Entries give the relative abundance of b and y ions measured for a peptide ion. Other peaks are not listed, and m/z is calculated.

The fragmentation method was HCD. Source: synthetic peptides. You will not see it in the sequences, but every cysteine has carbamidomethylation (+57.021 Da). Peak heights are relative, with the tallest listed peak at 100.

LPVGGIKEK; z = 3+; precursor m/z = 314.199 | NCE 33
147.113 24 y1
211.144 2 b2
276.155 30 y2
287.682 4 y5++
316.192 13 y6++
365.727 7 y7++
404.250 51 y3
414.253 4 y8++
424.255 5 b5
517.334 8 y4
574.356 12 y5
631.377 100 y6
730.446 38 y7

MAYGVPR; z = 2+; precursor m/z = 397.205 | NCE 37
175.119 27 y1
203.085 21 b2
272.172 53 y2
371.240 9 y3
428.262 100 y4
591.325 91 y5
662.362 62 y6

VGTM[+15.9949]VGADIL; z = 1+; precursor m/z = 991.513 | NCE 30
258.145 14 b3
405.180 100 b4
504.249 45 b5
561.270 8 b6
587.340 12 y6
632.307 17 b7
734.375 8 y7
747.334 69 b8
860.418 20 b9

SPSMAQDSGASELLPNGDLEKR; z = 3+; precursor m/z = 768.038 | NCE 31
175.119 6 y1
185.092 7 b2
272.124 6 b3
303.214 7 y2
403.165 3 b4
416.220 2 y7++
432.257 2 y3
464.746 31 y8++
474.202 3 b5
521.288 5 y9++
545.341 8 y4
602.260 4 b6
717.287 3 b7
793.413 2 y15++
804.319 2 b8
831.432 10 y7
850.926 3 y16++
861.341 4 b9
914.955 2 y17++
928.485 100 y8
932.378 9 b10
950.474 5 y18++
1015.994 2 y19++
1019.410 2 b11
1041.569 10 y9
1059.510 3 y20++
1148.452 12 b12
1154.653 4 y10
1261.536 5 b13
1283.695 2 y11
1370.727 2 y12

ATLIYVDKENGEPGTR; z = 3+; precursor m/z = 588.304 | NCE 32
173.092 13 b2
175.119 7 y1
215.624 6 y4++
286.176 11 b3
333.188 3 y3
399.260 4 b4
430.241 54 y4
494.246 15 y9++
551.760 25 y10++
559.283 5 y5
601.294 31 y11++
616.305 11 y6
682.826 100 y12++
730.348 19 y7
739.368 35 y13++
795.910 15 y14++
846.434 2 y15++
859.390 23 y8
987.485 6 y9
1102.512 14 y10
1201.581 5 y11
1364.644 2 y12

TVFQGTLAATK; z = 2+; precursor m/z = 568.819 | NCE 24
147.113 2 y1
201.123 62 b2
248.160 4 y2
319.198 4 y3
348.192 12 b3
390.235 5 y4
395.227 3 y8++
468.761 100 y9++
476.250 5 b4
503.319 3 y5
518.295 3 y10++
533.272 1 b5
604.366 5 y6
661.388 53 y7
789.446 24 y8
936.515 81 y9